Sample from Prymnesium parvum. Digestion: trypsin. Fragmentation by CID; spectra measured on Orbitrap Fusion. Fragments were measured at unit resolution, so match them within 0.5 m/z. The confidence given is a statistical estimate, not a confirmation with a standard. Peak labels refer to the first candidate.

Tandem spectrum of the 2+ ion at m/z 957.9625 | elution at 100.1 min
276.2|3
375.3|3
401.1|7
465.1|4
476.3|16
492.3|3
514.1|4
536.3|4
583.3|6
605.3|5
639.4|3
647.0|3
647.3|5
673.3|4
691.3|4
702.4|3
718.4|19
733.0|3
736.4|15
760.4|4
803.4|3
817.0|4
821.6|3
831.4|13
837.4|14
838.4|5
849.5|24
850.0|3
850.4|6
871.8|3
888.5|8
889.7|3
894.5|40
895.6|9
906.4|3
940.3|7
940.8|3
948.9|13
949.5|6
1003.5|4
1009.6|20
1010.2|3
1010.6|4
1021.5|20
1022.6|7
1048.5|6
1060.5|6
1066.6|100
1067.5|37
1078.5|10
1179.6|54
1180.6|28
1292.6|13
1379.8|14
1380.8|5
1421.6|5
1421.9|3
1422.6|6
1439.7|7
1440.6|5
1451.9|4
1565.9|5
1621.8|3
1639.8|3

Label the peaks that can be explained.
{"276.2": "y2", "375.3": "y3", "465.1": "b4", "476.3": "y4", "536.3": "b5", "605.3": "b6-H2O", "639.4": "y5", "647.0": "y12²⁺", "718.4": "b7-H2O", "736.4": "b7", "821.6": "a8", "831.4": "b8-H2O", "837.4": "y7", "838.4": "y7 isotope", "849.5": "b8", "888.5": "b9-H2O", "889.7": "b9-H2O isotope", "894.5": "y8", "895.6": "y8 isotope", "906.4": "b9", "948.9": "precursor-H2O²⁺", "1003.5": "b10-H2O", "1009.6": "y9", "1021.5": "b10", "1022.6": "b10 isotope", "1048.5": "y10-H2O", "1060.5": "b11-H2O", "1066.6": "y10", "1067.5": "y10 isotope", "1078.5": "b11", "1179.6": "y11", "1180.6": "y11 isotope", "1292.6": "y12", "1379.8": "y13", "1380.8": "y13 isotope", "1422.6": "b14-NH3", "1439.7": "b14", "1440.6": "b14 isotope", "1565.9": "y15", "1621.8": "b16-H2O", "1639.8": "b16"}

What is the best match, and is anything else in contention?
  FAMDASILGDGPTYTVTR 99%

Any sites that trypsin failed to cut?
None.

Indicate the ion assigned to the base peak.
For m/z 1066.6, the assignment is y10: the last 10 residues (GDGPTYTVTR), charge 1+.